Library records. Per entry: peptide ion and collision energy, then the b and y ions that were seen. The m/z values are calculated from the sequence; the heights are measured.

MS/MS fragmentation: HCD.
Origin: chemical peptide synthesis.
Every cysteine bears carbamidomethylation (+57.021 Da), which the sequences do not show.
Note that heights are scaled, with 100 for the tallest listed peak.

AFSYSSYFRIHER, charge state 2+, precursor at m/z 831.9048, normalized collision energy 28
(175.119 100) = y1
(219.113 16) = b2
(306.145 21) = b3
(441.220 22) = y3
(510.772 13) = y7(2+)
(554.305 30) = y4
(597.804 16) = y9(2+)
(679.336 18) = y10(2+)
(796.386 15) = y12(2+)
(1109.505 14) = b9
(1222.589 12) = b10
(1359.648 12) = b11
(1488.691 70) = b12

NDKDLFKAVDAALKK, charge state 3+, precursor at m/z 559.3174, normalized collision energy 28
(147.113 100) = y1
(408.253 50) = y8(2+)
(466.745 100) = b8(2+)
(530.366 50) = y5
(573.793 100) = b10(2+)
(602.377 50) = y11(2+)
(645.393 100) = y6
(659.890 100) = y12(2+)
(723.938 100) = y13(2+)
(733.352 100) = b6
(744.461 100) = y7
(815.499 100) = y8

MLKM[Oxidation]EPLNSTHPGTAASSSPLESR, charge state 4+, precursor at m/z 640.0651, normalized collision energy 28
(175.119 2) = y1
(245.132 3) = b2
(262.151 10) = y2
(301.169 68) = y5(2+)
(344.685 12) = y6(2+)
(373.227 2) = b3
(373.682 4) = b6(2+)
(391.194 15) = y3
(430.224 4) = b7(2+)
(467.235 1) = y9(2+)
(487.246 2) = b8(2+)
(504.278 19) = y4
(520.262 2) = b4
(542.266 6) = b15(3+)
(565.945 9) = b16(3+)
(566.940 1) = y17(3+)
(594.955 4) = b17(3+)
(601.330 100) = y5
(630.315 3) = y13(2+)
(649.305 6) = b5
(649.815 4) = b11(2+)
(688.362 19) = y6
(726.852 3) = b13(2+)
(771.709 1) = y22(3+)
(775.394 12) = y7
(777.376 4) = b14(2+)
(809.404 2) = y23(3+)
(812.895 14) = b15(2+)
(848.413 22) = b16(2+)
(849.906 9) = y17(2+)
(859.442 1) = b7
(862.427 9) = y8
(891.929 9) = b17(2+)
(933.464 2) = y9
(935.445 5) = b18(2+)
(978.961 4) = b19(2+)
(1259.623 1) = y13
(1298.623 3) = b11

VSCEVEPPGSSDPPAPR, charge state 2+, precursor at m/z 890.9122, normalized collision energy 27
(272.172 5) = y2
(347.138 3) = b3
(440.262 1) = y4
(476.181 28) = b4
(490.743 2) = y10(2+)
(537.314 83) = y5
(539.270 41) = y11(2+)
(575.249 13) = b5
(704.292 17) = b6
(739.373 2) = y7
(801.345 2) = b7
(826.405 2) = y8
(883.427 3) = y9
(980.480 8) = y10
(1077.532 100) = y11
(1206.575 20) = y12
(1305.643 5) = y13
(1434.686 2) = y14

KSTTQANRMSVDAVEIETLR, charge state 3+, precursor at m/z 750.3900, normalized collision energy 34
(159.095 13) = b3(2+)
(175.119 100) = y1
(216.134 7) = b2
(288.203 17) = y2
(389.251 13) = y3
(518.293 7) = y4
(553.275 9) = b10(2+)
(631.377 17) = y5
(660.322 11) = b12(2+)
(745.375 9) = b14(2+)
(760.420 22) = y6
(852.441 9) = y15(2+)
(859.488 11) = y7
(916.470 17) = y16(2+)
(930.525 30) = y8
(966.994 22) = y17(2+)
(1017.518 35) = y18(2+)
(1018.510 15) = b9
(1045.552 13) = y9
(1061.034 50) = y19(2+)

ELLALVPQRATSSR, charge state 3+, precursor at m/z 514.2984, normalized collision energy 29
(175.119 2) = y1
(243.134 15) = b2
(356.218 3) = b3
(427.255 2) = b4
(451.744 55) = y8(2+)
(501.278 43) = y9(2+)
(557.820 73) = y10(2+)
(593.339 100) = y11(2+)
(649.881 77) = y12(2+)
(706.423 1) = y13(2+)

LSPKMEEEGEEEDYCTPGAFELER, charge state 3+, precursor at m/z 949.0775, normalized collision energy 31
(175.119 10) = y1
(201.123 7) = b2
(304.162 3) = y2
(417.246 8) = y3
(459.738 22) = y8(2+)
(510.261 3) = y9(2+)
(546.288 6) = y4
(557.312 2) = b5
(565.755 1) = b10(2+)
(630.277 1) = b11(2+)
(686.354 4) = b6
(693.357 12) = y5
(752.311 2) = b13(2+)
(764.394 6) = y6
(815.397 3) = b7
(821.415 19) = y7
(918.468 100) = y8
(944.439 3) = b8
(1001.461 3) = b9
(1019.516 22) = y9
(1130.503 4) = b10
(1179.546 20) = y10
(1259.546 2) = b11
(1342.610 6) = y11
(1388.589 2) = b12
(1457.637 3) = y12
(1503.616 6) = b13
(1586.679 1) = y13

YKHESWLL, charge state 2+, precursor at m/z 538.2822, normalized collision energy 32
(132.102 100) = y1
(245.186 57) = y2
(292.166 23) = b2
(323.153 3) = b5(2+)
(416.193 49) = b6(2+)
(429.224 12) = b3
(472.735 44) = b7(2+)
(558.267 21) = b4
(645.299 24) = b5
(784.399 9) = y6
(831.378 87) = b6
(912.494 4) = y7
(944.462 32) = b7

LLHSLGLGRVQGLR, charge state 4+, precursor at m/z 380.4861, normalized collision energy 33
(175.119 23) = y1
(288.203 1) = y2
(345.224 7) = y3
(364.234 10) = b3
(364.730 2) = y6(2+)
(393.241 75) = y7(2+)
(431.590 24) = y12(3+)
(449.783 20) = y8(2+)
(451.266 7) = b4
(469.284 3) = y13(3+)
(473.283 8) = y4
(474.293 1) = b9(2+)
(478.293 80) = y9(2+)
(534.835 23) = y10(2+)
(564.350 2) = b5
(572.352 12) = y5
(578.352 100) = y11(2+)
(621.372 5) = b6
(646.881 6) = y12(2+)

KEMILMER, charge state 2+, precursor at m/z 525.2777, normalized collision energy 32
(175.119 22) = y1
(258.145 10) = b2
(304.162 4) = y2
(389.185 7) = b3
(435.202 15) = y3
(502.269 5) = b4
(548.286 41) = y4
(615.353 2) = b5
(661.370 33) = y5
(792.411 100) = y6
(875.437 1) = b7
(921.453 93) = y7

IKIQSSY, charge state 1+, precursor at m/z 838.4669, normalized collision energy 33
(182.081 34) = y1
(242.186 100) = b2
(269.113 42) = y2
(355.270 74) = b3
(356.145 22) = y3
(483.329 28) = b4
(484.204 52) = y4
(570.361 25) = b5
(597.288 27) = y5
(657.393 22) = b6
(725.383 45) = y6

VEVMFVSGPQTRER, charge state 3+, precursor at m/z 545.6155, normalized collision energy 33
(175.119 11) = y1
(229.118 57) = b2
(328.187 10) = b3
(393.714 3) = y6(2+)
(422.225 8) = y7(2+)
(465.741 18) = y8(2+)
(515.275 24) = y9(2+)
(588.810 66) = y10(2+)
(654.330 75) = y11(2+)
(703.864 100) = y12(2+)
(768.385 30) = y13(2+)
(930.475 5) = y8

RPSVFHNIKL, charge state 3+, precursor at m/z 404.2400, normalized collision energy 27
(132.102 30) = y1
(254.161 3) = b2
(260.197 11) = y2
(312.695 9) = y5(2+)
(341.193 8) = b3
(362.698 30) = b6(2+)
(373.281 2) = y3
(386.229 4) = y6(2+)
(419.720 100) = b7(2+)
(440.262 23) = b4
(476.262 24) = b8(2+)
(487.324 13) = y4
(527.806 3) = y9(2+)
(540.309 13) = b9(2+)
(587.330 36) = b5
(624.383 11) = y5
(724.389 10) = b6
(771.451 3) = y6
(838.432 8) = b7
(951.516 4) = b8